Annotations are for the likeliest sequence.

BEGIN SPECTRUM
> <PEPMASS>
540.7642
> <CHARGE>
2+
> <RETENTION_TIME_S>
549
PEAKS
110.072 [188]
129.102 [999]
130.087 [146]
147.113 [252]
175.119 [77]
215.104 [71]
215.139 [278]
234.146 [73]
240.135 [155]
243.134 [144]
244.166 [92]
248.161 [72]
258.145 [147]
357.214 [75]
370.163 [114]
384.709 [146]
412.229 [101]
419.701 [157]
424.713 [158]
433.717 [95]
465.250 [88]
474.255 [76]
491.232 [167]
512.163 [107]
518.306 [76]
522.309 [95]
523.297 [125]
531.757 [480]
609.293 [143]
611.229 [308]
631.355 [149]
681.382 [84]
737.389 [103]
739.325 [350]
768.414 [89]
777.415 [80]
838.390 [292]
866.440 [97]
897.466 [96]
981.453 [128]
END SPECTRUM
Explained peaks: 129.102 -> y1-H2O | 130.087 -> y1-NH3 | 147.113 -> y1 | 215.104 -> b2 | 258.145 -> y2-H2O | 424.713 -> y7-H2O 2+ | 433.717 -> y7 2+ | 491.232 -> y8 2+ | 531.757 -> parent-H2O 2+ | 609.293 -> y5 | 737.389 -> y6 | 866.440 -> y7 | 981.453 -> y8
ID: VDEKGEFEK
ID confidence: very high
Chemical formula: C47H73N11O18
Calculated mass: 1079.5135 Da
Precursor error: +0.3 ppm
Matched intensity: 45%
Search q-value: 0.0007
Source protein: RNase L inhibitor (MMP0382, Q6M089)
Protein positions: 187-195
Taxon: Methanococcus maripaludis
Order not fixed by the main ion series: G5-E8

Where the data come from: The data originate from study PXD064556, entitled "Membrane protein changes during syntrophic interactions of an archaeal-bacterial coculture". Organisms in this study: Nitratidesulfovibrio vulgaris str. Hildenborough and Methanococcus maripaludis S2. Recorded for this sample: treatment: monoculture; material: whole cells; medium: CCMA medium, anaerobic, 37 °C; time: stationary phase. Proteins were proteolysed with trypsin. How were the spectra acquired? On Orbitrap Exploris 480, using HCD.